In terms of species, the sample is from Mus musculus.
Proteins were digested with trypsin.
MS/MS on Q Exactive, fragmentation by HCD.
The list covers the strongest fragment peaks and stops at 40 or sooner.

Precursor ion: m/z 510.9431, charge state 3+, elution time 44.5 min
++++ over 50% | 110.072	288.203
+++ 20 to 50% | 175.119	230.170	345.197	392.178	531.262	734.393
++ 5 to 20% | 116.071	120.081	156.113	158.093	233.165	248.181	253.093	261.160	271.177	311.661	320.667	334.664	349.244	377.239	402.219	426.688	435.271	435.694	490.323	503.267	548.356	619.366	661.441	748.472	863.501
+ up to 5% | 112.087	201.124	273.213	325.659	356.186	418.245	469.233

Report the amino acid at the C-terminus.
That is arginine (R).

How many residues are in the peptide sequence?
11 residues in total.

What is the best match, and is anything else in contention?
(+229.16)-N(+0.98)GEHDSILFIR
Estimated confidence: confident, 99%

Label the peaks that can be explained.
imm(H) = 110.07, imm(R-NH3) = 112.09, imm(F) = 120.08, y1-NH3 = 158.09, y1 = 175.12, int(SI) = 201.12, cleaved tag = 230.17, int(LF-CO) = 233.17, int(HD) = 253.09, int(LF) = 261.16, y2-NH3 = 271.18, y2 = 288.20, b4-H2O^2 = 325.66, b4^2 = 334.66, b1 = 345.20, b5^2 = 392.18, b2 = 402.22, y3-NH3 = 418.25, b6-H2O^2 = 426.69, y3 = 435.27, b6^2 = 435.69, a3 = 503.27, b3 = 531.26, y4 = 548.36, y5 = 661.44, y6 = 748.47, y7 = 863.50

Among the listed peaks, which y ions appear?
y1, y2, y3, y4, y5, y6 and y7.